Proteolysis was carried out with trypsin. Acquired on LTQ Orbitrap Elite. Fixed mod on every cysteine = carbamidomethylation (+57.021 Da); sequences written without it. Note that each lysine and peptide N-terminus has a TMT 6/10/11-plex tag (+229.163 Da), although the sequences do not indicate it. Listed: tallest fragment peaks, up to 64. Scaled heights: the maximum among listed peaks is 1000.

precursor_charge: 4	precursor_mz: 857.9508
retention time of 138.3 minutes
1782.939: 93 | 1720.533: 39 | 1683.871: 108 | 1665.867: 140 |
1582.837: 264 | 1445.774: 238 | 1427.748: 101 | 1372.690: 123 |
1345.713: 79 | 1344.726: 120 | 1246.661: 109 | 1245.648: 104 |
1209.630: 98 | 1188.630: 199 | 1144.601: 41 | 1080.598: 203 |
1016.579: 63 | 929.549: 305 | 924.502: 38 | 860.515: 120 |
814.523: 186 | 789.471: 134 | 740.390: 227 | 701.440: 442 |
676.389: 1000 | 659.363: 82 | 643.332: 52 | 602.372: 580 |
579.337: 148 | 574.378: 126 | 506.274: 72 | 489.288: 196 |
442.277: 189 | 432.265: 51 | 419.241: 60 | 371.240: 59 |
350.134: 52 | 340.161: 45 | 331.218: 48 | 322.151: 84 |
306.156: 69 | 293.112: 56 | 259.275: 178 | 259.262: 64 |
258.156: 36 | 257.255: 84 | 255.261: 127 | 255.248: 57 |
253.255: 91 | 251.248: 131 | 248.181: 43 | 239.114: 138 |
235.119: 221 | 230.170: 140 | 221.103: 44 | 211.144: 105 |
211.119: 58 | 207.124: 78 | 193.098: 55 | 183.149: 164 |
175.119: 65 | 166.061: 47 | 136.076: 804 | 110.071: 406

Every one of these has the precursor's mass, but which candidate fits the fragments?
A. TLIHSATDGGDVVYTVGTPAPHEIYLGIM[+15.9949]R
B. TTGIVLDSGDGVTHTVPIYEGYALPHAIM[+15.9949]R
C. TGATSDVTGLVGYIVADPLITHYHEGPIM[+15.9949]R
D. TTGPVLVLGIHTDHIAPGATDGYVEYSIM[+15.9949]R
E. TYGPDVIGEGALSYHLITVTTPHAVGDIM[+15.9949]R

Selected: B, TTGIVLDSGDGVTHTVPIYEGYALPHAIM[+15.9949]R. Match counts for b and y ions: 3 for A, 22 for B, 4 for C, 6 for D and 4 for E.

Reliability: firm
Fragment annotation: 676.389 [y6-CH4SO+], 136.076 [immonium Y], 602.372 [b4+], 701.440 [b5+], 110.071 [immonium H], 929.549 [b7+], 1582.837 [b14+], 1445.774 [b13+], 740.390 [y6+], 235.119 [int PH], 1080.598 [y10-CH4SO+], 1188.630 [b10+], 489.288 [b3+], 442.277 [y4-CH4SO+], 814.523 [b6+], 183.149 [int PI-CO], 579.337 [y5-CH4SO+], 1665.867 [b15-H2O+], 230.170 [cleaved tag], 239.114 [int TH], 789.471 [y7-CH4SO+], 574.378 [a4+], 1344.726 [b12+], 860.515 [y8-CH4SO+], 1246.661 [b11+ 13C], 1683.871 [b15+], 211.144 [int PI], 1245.648 [b11+], 1427.748 [b13-H2O+], 1209.630 [y11-CH4SO+], 1782.939 [b16+], 322.151 [y2+], 207.124 [int PH-CO], 506.274 [y4+], 306.156 [int PHA], 175.119 [y1+], 1016.579 [b8+], 419.241 [int ALPH], 371.240 [y3-CH4SO+], 211.119 [int TH-CO], 293.112 [int YE], 350.134 [int YEG], 643.332 [y5+], 432.265 [b2+], 331.218 [b1+], 340.161 [int THT], 221.103 [int TH-H2O], 1144.601 [y10+], 924.502 [y8+], 258.156 [y2-CH4SO+]